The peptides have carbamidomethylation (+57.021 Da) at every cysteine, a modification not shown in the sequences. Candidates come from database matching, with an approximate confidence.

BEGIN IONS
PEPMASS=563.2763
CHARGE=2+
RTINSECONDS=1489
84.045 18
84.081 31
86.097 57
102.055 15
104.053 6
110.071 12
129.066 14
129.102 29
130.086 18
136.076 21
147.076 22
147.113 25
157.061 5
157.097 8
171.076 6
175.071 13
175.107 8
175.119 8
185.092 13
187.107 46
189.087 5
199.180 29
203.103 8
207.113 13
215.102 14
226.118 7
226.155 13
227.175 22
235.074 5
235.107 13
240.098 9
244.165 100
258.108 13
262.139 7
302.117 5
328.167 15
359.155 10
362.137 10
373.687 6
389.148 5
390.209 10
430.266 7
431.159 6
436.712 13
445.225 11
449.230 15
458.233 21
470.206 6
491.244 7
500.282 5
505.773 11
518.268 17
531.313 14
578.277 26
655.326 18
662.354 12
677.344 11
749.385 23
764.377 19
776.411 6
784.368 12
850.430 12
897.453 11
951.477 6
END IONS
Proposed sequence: SSTTSMTSVPK
Match confidence: near certain, 99%
Could also be: none
PTMs: none | Precursor error: -0.3 ppm | Source protein: 26S proteasome non-ATPase regulatory subunit 2 (PSMD2, A0A671XJV0) | Taxon: Sparus aurata | Measured neutral mass: 1124.538 Da
Fragment assignments: 147.113 -> y1, 244.165 -> y2, 430.266 -> y4, 531.313 -> y5, 662.354 -> y6, 749.385 -> y7, 850.430 -> y8, 951.477 -> y9, 175.071 -> b2, 129.102 -> y1-H2O, 130.086 -> y1-NH3, 226.155 -> y2-H2O, 157.061 -> b2-H2O, 258.108 -> b3-H2O, 359.155 -> b4-H2O, 147.076 -> a2, 84.081 -> Imm-K-NH3, 104.053 -> Imm-M

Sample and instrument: Sample species: Sparus aurata. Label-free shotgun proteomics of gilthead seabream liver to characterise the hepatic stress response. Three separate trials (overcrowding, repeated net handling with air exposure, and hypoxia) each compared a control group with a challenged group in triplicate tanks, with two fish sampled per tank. Conditions of this sample: material: liver; trial: overcrowding; time: 54 days. Digested with trypsin. Acquisition was done on Q Exactive.